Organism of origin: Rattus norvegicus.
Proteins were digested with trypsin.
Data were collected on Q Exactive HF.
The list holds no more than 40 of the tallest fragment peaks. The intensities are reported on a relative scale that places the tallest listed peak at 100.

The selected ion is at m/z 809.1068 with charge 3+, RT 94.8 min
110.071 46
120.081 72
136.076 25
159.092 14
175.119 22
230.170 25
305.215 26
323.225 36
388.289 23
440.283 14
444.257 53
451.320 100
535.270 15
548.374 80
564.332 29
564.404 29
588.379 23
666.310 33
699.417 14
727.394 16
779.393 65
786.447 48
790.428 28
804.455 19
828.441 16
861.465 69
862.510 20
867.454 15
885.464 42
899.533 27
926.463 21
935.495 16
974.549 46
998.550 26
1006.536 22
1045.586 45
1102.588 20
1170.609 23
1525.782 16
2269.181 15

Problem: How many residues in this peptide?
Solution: A total of 17 residues.

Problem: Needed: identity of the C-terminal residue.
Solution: Lysine [K].

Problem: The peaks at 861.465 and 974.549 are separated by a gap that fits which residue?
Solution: The match is leucine or isoleucine (L/I): gap 113.084, residue mass 113.084.

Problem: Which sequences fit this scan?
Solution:
1. [TMTpro]-SATPEALAFVQAMTDHK[TMTpro] (prob. 0.99)

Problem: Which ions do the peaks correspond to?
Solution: 110.071 is imm. H | 120.081 is imm. F | 305.215 is whole tag | 451.320 is y1 | 564.332 is b3 | 588.379 is y2 | 786.447 is y4-H2O | 790.428 is b5 | 804.455 is y4 | 861.465 is b6 | 935.495 is y5 | 974.549 is b7 | 1006.536 is y6 | 1045.586 is b8

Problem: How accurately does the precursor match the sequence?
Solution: Theory gives m/z 809.1062; the error is then +0.7 ppm.

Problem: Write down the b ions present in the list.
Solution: b3, b5, b6, b7 and b8.

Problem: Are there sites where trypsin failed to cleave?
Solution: There are none.

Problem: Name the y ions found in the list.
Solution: y1, y2, y4, y5 and y6.